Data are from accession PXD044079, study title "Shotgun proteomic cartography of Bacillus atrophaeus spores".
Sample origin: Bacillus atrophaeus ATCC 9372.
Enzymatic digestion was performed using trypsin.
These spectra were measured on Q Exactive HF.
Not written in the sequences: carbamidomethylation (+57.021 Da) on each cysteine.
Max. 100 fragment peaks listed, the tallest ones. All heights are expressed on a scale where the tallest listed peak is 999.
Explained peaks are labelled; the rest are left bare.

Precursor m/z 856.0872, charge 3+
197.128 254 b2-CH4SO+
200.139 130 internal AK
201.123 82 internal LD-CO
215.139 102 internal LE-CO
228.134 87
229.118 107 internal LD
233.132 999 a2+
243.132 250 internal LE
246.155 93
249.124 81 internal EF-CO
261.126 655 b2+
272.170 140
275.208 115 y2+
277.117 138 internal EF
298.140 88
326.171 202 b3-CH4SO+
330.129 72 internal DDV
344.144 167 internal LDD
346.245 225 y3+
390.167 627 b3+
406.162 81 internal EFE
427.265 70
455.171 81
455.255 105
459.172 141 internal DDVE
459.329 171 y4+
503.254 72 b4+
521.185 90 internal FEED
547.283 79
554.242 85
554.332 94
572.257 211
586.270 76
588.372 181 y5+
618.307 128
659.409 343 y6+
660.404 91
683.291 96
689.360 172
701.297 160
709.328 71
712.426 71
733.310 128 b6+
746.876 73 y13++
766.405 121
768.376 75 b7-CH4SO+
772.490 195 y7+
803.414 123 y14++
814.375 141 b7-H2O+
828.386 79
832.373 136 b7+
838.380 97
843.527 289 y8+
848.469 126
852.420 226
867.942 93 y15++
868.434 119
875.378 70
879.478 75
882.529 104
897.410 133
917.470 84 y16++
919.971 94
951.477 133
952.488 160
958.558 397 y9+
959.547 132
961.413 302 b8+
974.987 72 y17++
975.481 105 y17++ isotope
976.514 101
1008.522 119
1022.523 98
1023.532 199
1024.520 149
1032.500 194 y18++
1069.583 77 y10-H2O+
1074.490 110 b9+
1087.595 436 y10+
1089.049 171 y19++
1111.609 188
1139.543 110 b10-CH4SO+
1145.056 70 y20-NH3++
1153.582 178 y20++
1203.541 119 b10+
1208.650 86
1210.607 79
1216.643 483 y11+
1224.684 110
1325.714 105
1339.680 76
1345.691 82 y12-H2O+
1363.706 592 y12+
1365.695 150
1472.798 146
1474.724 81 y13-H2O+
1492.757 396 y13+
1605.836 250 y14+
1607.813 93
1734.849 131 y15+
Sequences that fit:
- M(ox)LELDDVELEFEEDALAEIAKK [99%]
Monoisotopic mass: 2565.2408 Da; Mass error: -0.4 ppm; Explained intensity: 67%; Cleavages seen: 19 of 21; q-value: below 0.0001; Residues whose order the peaks leave open: M1-L2